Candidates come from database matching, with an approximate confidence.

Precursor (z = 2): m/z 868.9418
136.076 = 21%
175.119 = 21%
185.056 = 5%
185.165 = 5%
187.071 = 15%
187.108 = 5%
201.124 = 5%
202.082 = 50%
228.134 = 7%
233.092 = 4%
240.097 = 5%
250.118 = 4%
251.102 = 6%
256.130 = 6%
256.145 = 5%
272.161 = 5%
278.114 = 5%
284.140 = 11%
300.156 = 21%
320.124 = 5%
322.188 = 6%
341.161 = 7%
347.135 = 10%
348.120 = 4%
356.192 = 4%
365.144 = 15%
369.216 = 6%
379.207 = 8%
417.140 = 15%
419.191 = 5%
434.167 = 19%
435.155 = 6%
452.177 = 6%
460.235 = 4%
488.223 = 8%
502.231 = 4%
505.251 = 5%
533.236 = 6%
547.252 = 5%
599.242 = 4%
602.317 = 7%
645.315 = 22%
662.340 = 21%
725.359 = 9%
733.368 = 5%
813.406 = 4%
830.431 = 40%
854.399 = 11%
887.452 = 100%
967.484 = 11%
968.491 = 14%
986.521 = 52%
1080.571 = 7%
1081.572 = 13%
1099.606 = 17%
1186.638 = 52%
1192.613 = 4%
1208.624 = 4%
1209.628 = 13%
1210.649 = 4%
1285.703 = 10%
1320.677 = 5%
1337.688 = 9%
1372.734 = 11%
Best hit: SNYSVSLVGPAPWGFR
Match probability: 0.99
Formula: C81H117N21O22 | Mass error: +0.5 ppm | Bonds covered: 12 of 15 | Order taken from the database: S1-N2, P10-A11, P12-W13
Assignments: 136.076 imm. Y, 175.119 y(1), 185.056 b(2)-NH3, 187.108 int(SV), 201.124 int(SL), 202.082 b(2), 233.092 int(YS-H2O), 250.118 int(NY-CO), 251.102 int(YS), 256.145 int(PW-CO), 278.114 int(NY), 284.140 int(PW), 322.188 y(2), 341.161 int(PWG), 347.135 b(3)-H2O, 348.120 b(3)-NH3, 365.144 b(3), 379.207 y(3), 434.167 b(4)-H2O, 435.155 b(4)-NH3, 452.177 b(4), 533.236 b(5)-H2O, 645.315 y(5)-NH3, 662.340 y(5), 813.406 y(7)-NH3, 830.431 y(7), 887.452 y(8), 986.521 y(9), 1099.606 y(10), 1186.638 y(11), 1285.703 y(12), 1372.734 y(13)

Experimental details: Conditions of this sample: run type: standard. Ion dissociation was performed by HCD. No biological sample was used; the peptides were synthesised.